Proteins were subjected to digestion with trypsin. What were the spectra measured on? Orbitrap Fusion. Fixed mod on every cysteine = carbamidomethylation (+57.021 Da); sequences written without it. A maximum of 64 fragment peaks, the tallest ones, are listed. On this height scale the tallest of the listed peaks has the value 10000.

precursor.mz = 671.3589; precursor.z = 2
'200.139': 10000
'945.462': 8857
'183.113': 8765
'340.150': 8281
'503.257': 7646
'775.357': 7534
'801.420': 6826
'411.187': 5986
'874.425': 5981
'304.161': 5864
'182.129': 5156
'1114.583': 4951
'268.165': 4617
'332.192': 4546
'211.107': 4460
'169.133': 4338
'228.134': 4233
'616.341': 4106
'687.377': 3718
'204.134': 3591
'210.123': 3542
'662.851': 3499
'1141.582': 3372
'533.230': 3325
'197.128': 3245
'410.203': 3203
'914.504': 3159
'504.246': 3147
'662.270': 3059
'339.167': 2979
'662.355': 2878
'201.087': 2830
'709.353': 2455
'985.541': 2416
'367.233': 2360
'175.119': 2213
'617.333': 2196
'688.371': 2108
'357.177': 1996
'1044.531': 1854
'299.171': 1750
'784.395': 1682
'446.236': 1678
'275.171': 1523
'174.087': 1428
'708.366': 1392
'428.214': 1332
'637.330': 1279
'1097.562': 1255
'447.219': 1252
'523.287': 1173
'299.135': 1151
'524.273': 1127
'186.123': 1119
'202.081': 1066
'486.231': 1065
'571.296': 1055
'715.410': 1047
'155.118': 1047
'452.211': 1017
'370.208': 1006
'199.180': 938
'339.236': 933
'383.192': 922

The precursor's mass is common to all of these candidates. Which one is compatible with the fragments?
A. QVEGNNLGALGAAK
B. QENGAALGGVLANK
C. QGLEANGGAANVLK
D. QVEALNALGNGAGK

Choice D (QVEALNALGNGAGK).

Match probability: 99%
Assigned peaks:
204.134 y2
275.171 y3
332.192 y4
446.236 y5
503.257 y6
616.341 y7
687.377 y8
801.420 y9
914.504 y10
985.541 y11
1114.583 y12
228.134 b2
357.177 b3
428.214 b4
186.123 y2-H2O
486.231 y6-NH3
784.395 y9-NH3
1097.562 y12-NH3
210.123 b2-H2O
211.107 b2-NH3
339.167 b3-H2O
340.150 b3-NH3
410.203 b4-H2O
411.187 b4-NH3
523.287 b5-H2O
524.273 b5-NH3
637.330 b6-H2O
708.366 b7-H2O
709.353 b7-NH3
200.139 a2
662.355 prec-H2O 2+
662.851 prec-NH3 2+
201.087 internal EA
299.171 internal ALN
370.208 internal ALNA
Probably mixed in: NSPVAVIEGGDER, 2+, precursor 671.83. Ions: y1 175.119, b2 202.081, b3 299.135, y2 304.161, y5 533.230, y6 662.270, y7 775.357, y8 874.425, y9 945.462, y10 1044.531, y11 1141.582